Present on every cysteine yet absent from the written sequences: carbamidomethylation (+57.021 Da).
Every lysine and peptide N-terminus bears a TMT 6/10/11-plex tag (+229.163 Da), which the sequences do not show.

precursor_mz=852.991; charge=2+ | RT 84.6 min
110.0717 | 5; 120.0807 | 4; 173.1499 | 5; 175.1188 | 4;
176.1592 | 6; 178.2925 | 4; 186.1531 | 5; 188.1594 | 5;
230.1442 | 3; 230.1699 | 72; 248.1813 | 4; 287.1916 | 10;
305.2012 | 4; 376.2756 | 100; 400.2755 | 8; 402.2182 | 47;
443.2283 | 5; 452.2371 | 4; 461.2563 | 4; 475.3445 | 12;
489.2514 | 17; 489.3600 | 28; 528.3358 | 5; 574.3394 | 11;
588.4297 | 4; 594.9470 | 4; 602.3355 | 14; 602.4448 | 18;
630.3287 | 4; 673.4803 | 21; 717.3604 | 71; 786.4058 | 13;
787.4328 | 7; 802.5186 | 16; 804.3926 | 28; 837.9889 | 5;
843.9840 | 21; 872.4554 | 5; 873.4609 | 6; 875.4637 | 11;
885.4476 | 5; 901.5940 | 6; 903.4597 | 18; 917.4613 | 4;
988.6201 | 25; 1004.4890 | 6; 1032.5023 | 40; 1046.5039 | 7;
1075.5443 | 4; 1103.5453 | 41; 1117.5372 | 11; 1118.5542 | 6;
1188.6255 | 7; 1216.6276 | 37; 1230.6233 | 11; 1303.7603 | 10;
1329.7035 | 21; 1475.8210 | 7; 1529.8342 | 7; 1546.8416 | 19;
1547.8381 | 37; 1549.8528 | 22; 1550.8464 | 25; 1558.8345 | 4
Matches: {"GDSLDSVEALIK": "possible", "GDSLDSVEALLK": "possible"}
Measured neutral mass: 1703.967 Da
Labelled peaks, taking the likeliest candidate: {"y1": 376.2756, "y2": 489.3600, "y3": 602.4448, "y4": 673.4803, "y5": 802.5186, "y6": 901.5940, "y7": 988.6201, "y10": 1303.7603, "b1": 287.1916, "b2": 402.2182, "b3": 489.2514, "b4": 602.3355, "b5": 717.3604, "b6": 804.3926, "b7": 903.4597, "b8": 1032.5023, "b9": 1103.5453, "b10": 1216.6276, "b11": 1329.7035, "b7-18": 885.4476, "a3": 461.2563, "a4": 574.3394, "a7": 875.4637, "a9": 1075.5443, "a10": 1188.6255, "precursor-18^2": 843.9840, "cleaved tag": 230.1699}

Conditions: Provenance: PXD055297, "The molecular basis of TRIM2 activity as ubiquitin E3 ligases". Species in the dataset: Homo sapiens and Mus musculus. Recorded for this sample: method: TMT isobaric labelling, high pH reversed-phase fractionation, nanoLC-MS/MS DDA; fraction: fraction 10. enzyme=trypsin. Precursor fragmentation: HCD.